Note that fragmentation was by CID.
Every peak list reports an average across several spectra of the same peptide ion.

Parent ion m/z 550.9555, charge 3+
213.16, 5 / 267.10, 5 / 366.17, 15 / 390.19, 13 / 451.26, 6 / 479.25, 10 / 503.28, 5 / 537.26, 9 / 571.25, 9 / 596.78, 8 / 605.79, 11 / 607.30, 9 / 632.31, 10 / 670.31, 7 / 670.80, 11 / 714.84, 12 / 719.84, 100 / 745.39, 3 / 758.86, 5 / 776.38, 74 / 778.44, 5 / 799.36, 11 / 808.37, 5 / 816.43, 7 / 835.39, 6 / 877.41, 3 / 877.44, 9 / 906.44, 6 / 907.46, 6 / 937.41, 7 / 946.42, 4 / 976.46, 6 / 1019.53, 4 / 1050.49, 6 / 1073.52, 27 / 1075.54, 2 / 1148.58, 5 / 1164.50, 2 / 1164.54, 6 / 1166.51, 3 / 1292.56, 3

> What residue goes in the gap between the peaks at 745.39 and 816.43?
They sit 71.04 apart, and that matches alanine (A) (residue mass 71.04).

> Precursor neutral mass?
Using (m/z − 1.00728) × 3, the mass is 1649.845 Da.

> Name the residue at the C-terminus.
K (lysine).

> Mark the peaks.
390.19 -> y3, 503.28 -> y4, 632.31 -> y5, 745.39 -> y6, 816.43 -> y7, 976.46 -> y8, 1073.52 -> y9, 537.26 -> y9++, 605.79 -> y10++, 670.31 -> y11++, 719.84 -> y12++, 776.38 -> y13++, 213.16 -> b2, 835.39 -> b7, 906.44 -> b8, 1019.53 -> b9, 1148.58 -> b10, 596.78 -> y10-H2O++, 267.10 -> int EH, 366.17 -> int VEH, 479.25 -> int LVEH, 571.25 -> int PC[+57.0215]ALE, 670.80 -> y11++ isotope

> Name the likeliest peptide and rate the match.
* VLVEHPC[+57.0215]ALEIDQK	99%